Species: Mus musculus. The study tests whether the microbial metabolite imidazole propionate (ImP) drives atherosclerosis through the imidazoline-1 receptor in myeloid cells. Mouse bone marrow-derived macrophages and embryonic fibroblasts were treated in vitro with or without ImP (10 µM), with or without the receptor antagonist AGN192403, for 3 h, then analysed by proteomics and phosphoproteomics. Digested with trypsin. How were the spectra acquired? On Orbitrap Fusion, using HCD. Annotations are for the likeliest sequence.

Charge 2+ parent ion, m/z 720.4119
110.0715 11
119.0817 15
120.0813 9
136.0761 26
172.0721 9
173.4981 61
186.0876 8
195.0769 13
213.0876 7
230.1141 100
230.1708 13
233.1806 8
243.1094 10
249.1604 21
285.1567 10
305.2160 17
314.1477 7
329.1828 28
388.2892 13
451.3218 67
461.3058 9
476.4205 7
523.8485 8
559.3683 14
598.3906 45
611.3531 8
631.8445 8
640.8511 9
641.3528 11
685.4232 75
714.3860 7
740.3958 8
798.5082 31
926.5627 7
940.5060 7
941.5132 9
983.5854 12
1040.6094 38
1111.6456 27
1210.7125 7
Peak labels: 120.08 immonium F, 186.09 int. GQ, 213.09 b2-NH3, 230.11 b2, 243.11 int. GGQ, 285.16 int. VAGG, 305.22 tag ion, 314.15 int. AGGQ, 329.18 b3, 451.32 y1, 598.39 y2, 685.42 y3, 798.51 y4, 926.56 y5, 983.59 y6, 1040.61 y7, 1111.65 y8, 1210.71 y9
Likeliest peptide: TQVAGGQLSFK(+304.21)
Estimated confidence: firm
PTMs: a TMTpro tag on K11 | Theoretical neutral mass: 1438.8105 Da | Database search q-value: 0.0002 | Protein match: Ran GTPase-activating protein 1 (Rangap1, P46061) | Taxon: Mus musculus